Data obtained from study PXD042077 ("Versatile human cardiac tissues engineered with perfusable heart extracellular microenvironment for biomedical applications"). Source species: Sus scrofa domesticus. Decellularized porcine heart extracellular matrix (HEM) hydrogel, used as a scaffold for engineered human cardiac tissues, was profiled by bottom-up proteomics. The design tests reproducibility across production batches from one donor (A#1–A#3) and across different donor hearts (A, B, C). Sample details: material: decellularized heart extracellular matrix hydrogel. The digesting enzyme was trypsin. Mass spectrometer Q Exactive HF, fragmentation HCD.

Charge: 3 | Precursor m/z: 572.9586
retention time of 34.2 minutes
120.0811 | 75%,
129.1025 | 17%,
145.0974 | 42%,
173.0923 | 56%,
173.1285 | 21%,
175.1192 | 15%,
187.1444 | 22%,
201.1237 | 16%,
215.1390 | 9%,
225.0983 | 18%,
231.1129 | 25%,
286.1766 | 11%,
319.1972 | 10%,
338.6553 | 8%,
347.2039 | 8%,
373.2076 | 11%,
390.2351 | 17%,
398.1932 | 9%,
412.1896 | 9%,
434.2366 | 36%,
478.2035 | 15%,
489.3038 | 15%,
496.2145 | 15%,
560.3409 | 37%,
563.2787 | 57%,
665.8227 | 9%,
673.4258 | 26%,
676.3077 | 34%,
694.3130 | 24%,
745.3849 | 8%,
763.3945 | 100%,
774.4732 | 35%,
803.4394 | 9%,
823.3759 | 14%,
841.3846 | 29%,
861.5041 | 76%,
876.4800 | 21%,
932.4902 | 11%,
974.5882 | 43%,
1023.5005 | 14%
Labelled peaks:
  120.0811 imm F
  173.1285 internal IS-CO
  175.1192 y1+
  201.1237 internal IS
  225.0983 b2+
  338.6553 b7-H2O++
  347.2039 y3+
  412.1896 b8-H2O++
  434.2366 y4+
  478.2035 b5-H2O+
  496.2145 b5+
  563.2787 y5+
  676.3077 b7-H2O+
  694.3130 b7+
  745.3849 y7-H2O+
  763.3945 y7+
  823.3759 b8-H2O+
  841.3846 b8+
  876.4800 y8+
First choice: HSPSSPTFISIESATR (prob. 99%)
PTMs: none; Formula: C74H117N21O26; Calculated monoisotopic mass: 1715.8479 Da; Bonds covered: 9 of 15; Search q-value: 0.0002; Neutral mass: 1715.854 Da; Order not shown by the fragments: H1-S2, P3-S5, P6-T7, S10-I11, A14-T15
Looks chimeric with: TALSTIAVATAK (2+), giving b2+ 173.0923, b3+ 286.1766, y3+ 319.1972, b4+ 373.2076, y4+ 390.2351, y5+ 489.3038, y6+ 560.3409, y7+ 673.4258, y8+ 774.4732, y9+ 861.5041, y10+ 974.5882